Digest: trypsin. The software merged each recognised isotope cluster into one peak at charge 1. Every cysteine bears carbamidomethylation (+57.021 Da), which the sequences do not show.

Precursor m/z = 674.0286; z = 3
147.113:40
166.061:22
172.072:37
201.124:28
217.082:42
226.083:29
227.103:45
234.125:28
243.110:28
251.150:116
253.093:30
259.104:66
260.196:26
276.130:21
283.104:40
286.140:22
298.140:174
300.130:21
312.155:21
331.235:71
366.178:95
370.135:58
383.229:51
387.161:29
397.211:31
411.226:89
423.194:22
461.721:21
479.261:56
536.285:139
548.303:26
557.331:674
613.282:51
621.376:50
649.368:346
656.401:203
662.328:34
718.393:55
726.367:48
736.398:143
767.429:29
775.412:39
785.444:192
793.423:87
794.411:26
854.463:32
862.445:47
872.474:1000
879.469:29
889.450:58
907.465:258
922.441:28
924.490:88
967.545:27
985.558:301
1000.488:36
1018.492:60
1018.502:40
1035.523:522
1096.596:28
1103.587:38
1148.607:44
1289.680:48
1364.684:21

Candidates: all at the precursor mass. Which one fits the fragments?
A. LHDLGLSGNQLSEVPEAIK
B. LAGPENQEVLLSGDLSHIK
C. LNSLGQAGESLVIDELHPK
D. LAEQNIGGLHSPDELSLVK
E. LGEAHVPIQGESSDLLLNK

A

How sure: 99%
Matched peaks: 147.113: y1 | 260.196: y2 | 331.235: y3 | 557.331: y5 | 656.401: y6 | 785.444: y7 | 872.474: y8 | 985.558: y9 | 251.150: b2 | 366.178: b3 | 479.261: b4 | 536.285: b5 | 649.368: b6 | 736.398: b7 | 793.423: b8 | 397.211: b8++ | 907.465: b9 | 1035.523: b10 | 1148.607: b11 | 1364.684: b13 | 767.429: y7-H2O | 854.463: y8-H2O | 967.545: y9-H2O | 1096.596: y10-NH3 | 548.303: y10-H2O++ | 718.393: b7-H2O | 775.412: b8-H2O | 889.450: b9-H2O | 1018.492: b10-NH3 | 621.376: a6 | 879.469: a9 | 172.072: internal GN | 201.124: internal LS | 217.082: internal SE | 227.103: internal PE | 243.110: internal NQ | 253.093: internal HD | 259.104: internal SGN | 286.140: internal DLG | 298.140: internal PEA | 300.130: internal GNQ | 387.161: internal SGNQ | 411.226: internal PEAI